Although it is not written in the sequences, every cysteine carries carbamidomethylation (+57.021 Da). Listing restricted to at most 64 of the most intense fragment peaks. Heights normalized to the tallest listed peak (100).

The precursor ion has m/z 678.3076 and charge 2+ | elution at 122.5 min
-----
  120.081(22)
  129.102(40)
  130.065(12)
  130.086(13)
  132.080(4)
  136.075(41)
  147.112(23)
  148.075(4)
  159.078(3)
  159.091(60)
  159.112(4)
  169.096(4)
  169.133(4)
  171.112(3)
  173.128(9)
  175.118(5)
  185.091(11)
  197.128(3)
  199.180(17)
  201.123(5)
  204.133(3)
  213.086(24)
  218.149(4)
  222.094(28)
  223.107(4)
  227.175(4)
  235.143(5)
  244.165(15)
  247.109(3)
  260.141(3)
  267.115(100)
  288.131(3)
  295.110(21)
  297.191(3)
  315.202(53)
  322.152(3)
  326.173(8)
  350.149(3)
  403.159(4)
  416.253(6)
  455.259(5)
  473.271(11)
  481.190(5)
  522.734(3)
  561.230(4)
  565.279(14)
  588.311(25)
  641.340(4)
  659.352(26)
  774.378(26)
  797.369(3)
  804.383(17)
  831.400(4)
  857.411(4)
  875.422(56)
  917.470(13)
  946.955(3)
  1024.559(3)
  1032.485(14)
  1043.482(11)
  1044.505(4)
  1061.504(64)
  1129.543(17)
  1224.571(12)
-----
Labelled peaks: y1 (147.11) | y2 (218.15) | y3 (315.20) | y4 (416.25) | y5 (473.27) | y6 (659.35) | y7 (774.38) | y8 (875.42) | y9 (1061.50) | y10 (1224.57) | b2 (295.11) | b3 (481.19) | y1-H2O (129.10) | y1-NH3 (130.09) | y2-NH3 (201.12) | y3-H2O (297.19) | y5-H2O (455.26) | y6-H2O (641.34) | y8-H2O (857.41) | y9-H2O (1043.48) | y9-NH3^2+ (522.73) | a2 (267.12) | int GT (159.08) | int PA (169.10) | int WT-CO (260.14) | int WT (288.13) | int YW-CO (322.15) | int YW (350.15) | int WTD (403.16) | imm(Y) (136.08) | imm(W) (159.09)
Top hit: MYWTDWGTPAK
Certainty: almost certain, 99%
Lower-ranked matches: nothing close
Mods: none; Calculated monoisotopic mass: 1354.6016 Da; Mass error: -0.7 ppm; Matched intensity: 66%; Bond coverage: 10 of 10; Order taken from the database: none

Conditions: The specimen is from Homo sapiens. The sample: material: conditioned medium (secretome); treatment: normoxia (21% oxygen); time: 24 h; medium: serum-free DMEM; method: SILAC (heavy R10/K8 and light R0/K0, mixed 1:1); silac mix: bone tropic heavy, parental light. Ion dissociation was performed by HCD.